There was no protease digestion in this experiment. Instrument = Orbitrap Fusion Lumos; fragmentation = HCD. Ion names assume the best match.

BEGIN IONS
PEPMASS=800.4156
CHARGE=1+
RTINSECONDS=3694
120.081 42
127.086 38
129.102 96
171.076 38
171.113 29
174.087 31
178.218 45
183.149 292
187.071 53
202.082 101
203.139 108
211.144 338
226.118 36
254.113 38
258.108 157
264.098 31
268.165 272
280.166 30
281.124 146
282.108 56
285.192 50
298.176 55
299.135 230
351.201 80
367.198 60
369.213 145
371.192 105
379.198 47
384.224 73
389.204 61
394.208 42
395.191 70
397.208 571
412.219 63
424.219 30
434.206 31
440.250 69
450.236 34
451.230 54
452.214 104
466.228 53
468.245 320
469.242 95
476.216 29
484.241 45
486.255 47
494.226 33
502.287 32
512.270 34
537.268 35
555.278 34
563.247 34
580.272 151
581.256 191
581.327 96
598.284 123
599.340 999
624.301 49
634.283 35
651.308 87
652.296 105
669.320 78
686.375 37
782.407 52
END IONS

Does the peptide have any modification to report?
No.

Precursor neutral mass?
799.408 Da [(m/z − 1.00728) × 1].

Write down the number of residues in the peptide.
Length: 8 residues.

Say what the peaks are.
y(2) +AL 203.139
y(4) +GE 389.204
y(5) +L 502.287
y(6) +P 599.340
y(7) +S 686.375
b(2) +NS 202.082
b(3) +P 299.135
b(4) +L 412.219
b(5) +G 469.242
b(6) +E 598.284
b(7) +A 669.320
y(4)-H2O 371.192
y(6)-H2O 581.327
b(4)-H2O 394.208
b(4)-NH3 395.191
b(5)-H2O 451.230
b(5)-NH3 452.214
b(6)-H2O 580.272
b(6)-NH3 581.256
b(7)-H2O 651.308
b(7)-NH3 652.296
a(2) 174.087
a(4) 384.224
precursor-H2O 782.407
internal LG 171.113
internal PL-CO 183.149
internal GE 187.071
internal PL 211.144
internal GEA 258.108
internal PLG 268.165
internal SPL-H2O 280.166
internal SPL 298.176
internal PLGE 397.208
internal PLGEA 468.245

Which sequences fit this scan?
#1 NSPLGEAL 99%

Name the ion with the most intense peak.
m/z: 599.340 | Ion: y(6) | Description: the last 6 residues (PLGEAL), charge 1+